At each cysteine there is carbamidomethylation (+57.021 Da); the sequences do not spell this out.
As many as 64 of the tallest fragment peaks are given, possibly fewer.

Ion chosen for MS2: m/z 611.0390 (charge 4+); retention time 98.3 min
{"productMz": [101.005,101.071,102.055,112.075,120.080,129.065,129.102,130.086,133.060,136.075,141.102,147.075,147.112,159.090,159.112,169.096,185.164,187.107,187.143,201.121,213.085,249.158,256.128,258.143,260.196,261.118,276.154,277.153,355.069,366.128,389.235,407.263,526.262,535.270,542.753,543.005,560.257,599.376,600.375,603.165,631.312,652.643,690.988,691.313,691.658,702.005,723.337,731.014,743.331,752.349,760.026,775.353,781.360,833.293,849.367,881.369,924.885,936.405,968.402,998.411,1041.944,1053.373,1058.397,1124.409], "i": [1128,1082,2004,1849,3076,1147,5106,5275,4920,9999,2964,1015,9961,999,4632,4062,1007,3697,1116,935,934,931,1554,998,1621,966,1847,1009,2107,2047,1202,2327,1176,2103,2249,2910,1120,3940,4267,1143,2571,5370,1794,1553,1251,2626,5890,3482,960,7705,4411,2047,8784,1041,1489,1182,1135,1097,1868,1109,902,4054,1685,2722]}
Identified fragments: 102.06 -> imm E; 120.08 -> imm F; 129.10 -> y1-H2O+; 130.09 -> y1-NH3+; 136.08 -> imm Y; 147.11 -> y1+; 159.11 -> a2+; 169.10 -> b2-H2O+; 187.11 -> b2+; 213.09 -> int(PD); 256.13 -> b3-H2O+; 260.20 -> y2+; 407.26 -> y3+; 542.75 -> y17++++; 543.01 -> y17++++ isotope; 652.64 -> y15+++; 690.99 -> y16+++; 723.34 -> y17+++; 752.35 -> y18+++; 781.36 -> y19+++
Match: VSSPDYPERNRENVM(+15.99)EDFLK (90%)
PTMs: oxidation on M15
Calculated monoisotopic mass: 2440.1329 Da
Mass error: -2.5 ppm
Share of listed intensity explained: 53%
Backbone bonds with an ion: 8 of 19
Source protein: 6-phosphofructo-2-kinase/fructose-2,6-bisphosphatase 2 (PFKFB2, O60825)
Taxon: Homo sapiens
Measured neutral mass: 2440.127 Da
Order not shown by the fragments: Y6-D17

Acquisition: Biological source: Homo sapiens. Recorded for this sample: material: colorectal tissue, microdissected cells (FFPE); clinical group: adenoma. Proteins were digested with trypsin. The spectra were recorded with HCD fragmentation.